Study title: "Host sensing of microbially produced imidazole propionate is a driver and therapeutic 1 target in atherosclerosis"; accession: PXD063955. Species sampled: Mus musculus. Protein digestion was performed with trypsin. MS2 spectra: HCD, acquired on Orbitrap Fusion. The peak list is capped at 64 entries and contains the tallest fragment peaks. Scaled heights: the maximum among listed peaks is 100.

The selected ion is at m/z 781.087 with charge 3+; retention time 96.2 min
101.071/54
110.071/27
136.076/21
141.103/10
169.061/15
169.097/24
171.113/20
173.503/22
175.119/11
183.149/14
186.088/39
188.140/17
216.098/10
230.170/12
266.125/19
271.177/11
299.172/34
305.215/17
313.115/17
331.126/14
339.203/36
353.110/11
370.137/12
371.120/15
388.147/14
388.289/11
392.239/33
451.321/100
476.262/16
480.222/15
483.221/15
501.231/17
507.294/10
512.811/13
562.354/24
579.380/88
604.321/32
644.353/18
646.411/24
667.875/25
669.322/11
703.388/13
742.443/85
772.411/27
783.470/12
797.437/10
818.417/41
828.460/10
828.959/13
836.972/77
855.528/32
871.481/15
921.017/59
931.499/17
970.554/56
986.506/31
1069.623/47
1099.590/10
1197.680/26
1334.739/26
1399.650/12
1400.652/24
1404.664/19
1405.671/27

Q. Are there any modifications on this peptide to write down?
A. Yes, this peptide has a TMTpro tag on K18.

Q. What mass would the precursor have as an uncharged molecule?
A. The m/z less the proton mass (1.00728), all multiplied by 3, is 2340.239 Da.

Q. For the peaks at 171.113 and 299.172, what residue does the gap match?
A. The step is 128.059; glutamine (Q) has residue mass 128.059 and matches it.

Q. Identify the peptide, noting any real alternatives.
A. LGQSDPAPLQHQVDIYQK[TMTpro]
Reliability: confident

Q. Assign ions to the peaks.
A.
101.071,immonium Q
110.071,immonium H
136.076,immonium Y
141.103,int. PA-CO
169.097,int. PA
171.113,b2
186.088,int. GQ
216.098,int. QS
266.125,int. QH
271.177,a3
299.172,b3
305.215,cleaved tag
313.115,int. QSD-H2O
331.126,int. QSD
339.203,int. PLQ
388.147,int. GQSD
451.321,y1
476.262,int. PLQH
480.222,int. HQVD
483.221,b5-H2O
501.231,b5
507.294,int. PAPLQ
562.354,y2-NH3
579.380,y2
604.321,int. PLQHQ
644.353,int. PAPLQH
667.875,y8++
669.322,b7
703.388,int. PLQHQV
742.443,y3
828.460,y11-NH3++
828.959,y11-NH3++ iso1
836.972,y11++
855.528,y4
921.017,y13++
970.554,y5
1069.623,y6
1197.680,y7
1334.739,y8

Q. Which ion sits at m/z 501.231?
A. The ion b5 gives the peak at m/z 501.231; it corresponds to the first 5 residues (LGQSD), charge 1+.

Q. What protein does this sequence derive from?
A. Transketolase (Tkt, P40142), residues 187 to 204 (not unique: other genes encoding it, 1).

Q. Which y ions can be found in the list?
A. y1, y2, y3, y4, y5, y6, y7, y8, y11 and y13.

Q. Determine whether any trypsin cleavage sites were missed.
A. Zero.